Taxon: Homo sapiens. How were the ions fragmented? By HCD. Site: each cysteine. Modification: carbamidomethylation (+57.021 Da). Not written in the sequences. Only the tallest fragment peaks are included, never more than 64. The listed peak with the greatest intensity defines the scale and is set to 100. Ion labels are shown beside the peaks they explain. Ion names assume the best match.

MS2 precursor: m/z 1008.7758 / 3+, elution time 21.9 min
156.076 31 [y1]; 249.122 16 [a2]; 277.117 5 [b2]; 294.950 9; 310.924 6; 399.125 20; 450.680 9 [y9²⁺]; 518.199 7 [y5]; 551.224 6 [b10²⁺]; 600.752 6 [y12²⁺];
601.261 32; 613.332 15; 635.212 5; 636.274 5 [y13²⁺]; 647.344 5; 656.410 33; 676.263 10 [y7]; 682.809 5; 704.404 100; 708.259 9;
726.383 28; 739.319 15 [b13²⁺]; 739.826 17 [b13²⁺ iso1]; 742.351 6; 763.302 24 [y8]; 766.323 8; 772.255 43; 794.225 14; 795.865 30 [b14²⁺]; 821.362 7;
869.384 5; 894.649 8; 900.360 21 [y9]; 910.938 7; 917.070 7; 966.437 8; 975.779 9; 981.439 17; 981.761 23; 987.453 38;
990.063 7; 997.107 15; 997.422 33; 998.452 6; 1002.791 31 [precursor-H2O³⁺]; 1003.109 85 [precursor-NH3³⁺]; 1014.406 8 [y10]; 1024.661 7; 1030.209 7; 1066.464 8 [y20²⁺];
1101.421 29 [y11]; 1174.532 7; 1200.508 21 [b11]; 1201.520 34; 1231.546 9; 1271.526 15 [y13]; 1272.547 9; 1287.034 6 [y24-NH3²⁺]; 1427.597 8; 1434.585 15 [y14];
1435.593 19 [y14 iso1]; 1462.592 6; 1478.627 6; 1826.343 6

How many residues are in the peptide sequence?
28 residues in total.

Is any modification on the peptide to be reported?
Yes, the following: oxidation on M25.

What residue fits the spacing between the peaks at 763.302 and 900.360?
It works out to 137.058, which fits histidine (H) (residue mass 137.059).

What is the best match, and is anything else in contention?
EFASENTNHAVYNLYAVSNHSGTTM[Oxidation]GGH
Confidence: 0.99

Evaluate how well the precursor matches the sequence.
The expected m/z is 1008.7774, making the error -1.6 ppm.

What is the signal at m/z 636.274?
The ion observed at m/z 636.274 is y13²⁺. It represents the last 13 residues (AVSNHSGTTMGGH), charge 2+.